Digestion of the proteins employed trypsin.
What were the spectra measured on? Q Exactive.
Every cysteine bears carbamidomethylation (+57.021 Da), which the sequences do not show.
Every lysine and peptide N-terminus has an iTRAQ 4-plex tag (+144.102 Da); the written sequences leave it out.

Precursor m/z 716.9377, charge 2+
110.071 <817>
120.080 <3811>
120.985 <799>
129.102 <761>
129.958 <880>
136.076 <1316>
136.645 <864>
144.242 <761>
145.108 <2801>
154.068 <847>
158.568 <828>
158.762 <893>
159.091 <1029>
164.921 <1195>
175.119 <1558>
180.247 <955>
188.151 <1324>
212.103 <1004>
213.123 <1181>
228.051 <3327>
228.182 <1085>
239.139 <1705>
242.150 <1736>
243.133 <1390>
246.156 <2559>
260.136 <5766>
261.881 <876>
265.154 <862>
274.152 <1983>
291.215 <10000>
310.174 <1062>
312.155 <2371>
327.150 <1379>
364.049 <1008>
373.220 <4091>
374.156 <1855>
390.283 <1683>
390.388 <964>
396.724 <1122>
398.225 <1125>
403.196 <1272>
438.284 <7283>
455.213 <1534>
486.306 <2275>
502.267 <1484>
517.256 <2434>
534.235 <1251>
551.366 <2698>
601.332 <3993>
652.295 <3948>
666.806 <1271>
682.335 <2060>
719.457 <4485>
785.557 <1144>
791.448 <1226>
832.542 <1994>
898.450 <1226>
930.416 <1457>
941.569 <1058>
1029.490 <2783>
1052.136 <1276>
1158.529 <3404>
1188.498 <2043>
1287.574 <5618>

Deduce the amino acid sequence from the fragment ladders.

Neutral precursor mass: 1431.861 Da, from m/z 716.9377 at charge 2+.

y ions: C-terminus first, starting mass water plus a proton (19.018):
y1 291.215: +272.197 = K(+144.10)
y2 438.284: +147.069 = F
y3 551.366: +113.082 = L/I
y5 719.457: +168.091 = possibly A + P
y6 832.542: +113.085 = L/I
Final y -> MH+: 600.33 = unidentified residues

b fragments, read from the N-terminus, starting with one proton (1.007):
b1 260.136: +259.129 = D with the terminal +144.10
b2 373.220: +113.084 = L/I
b3 486.306: +113.086 = L/I
b4 601.332: +115.026 = D

From these steps alone: DLLDL{168.091}LFK. Any L could be I.

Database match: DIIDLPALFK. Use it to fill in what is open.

168.091 = PA (calculated 168.090)
Its calculated mass is 1431.858 Da, and the precursor gives 1431.861.

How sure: 0.99
Peaks accounted for: imm. F 120.080, intact tag 145.108, b1 260.136, y1 291.215, b2 373.220, y2 438.284, b3 486.306, y3 551.366, b4 601.332, y5 719.457, y6 832.542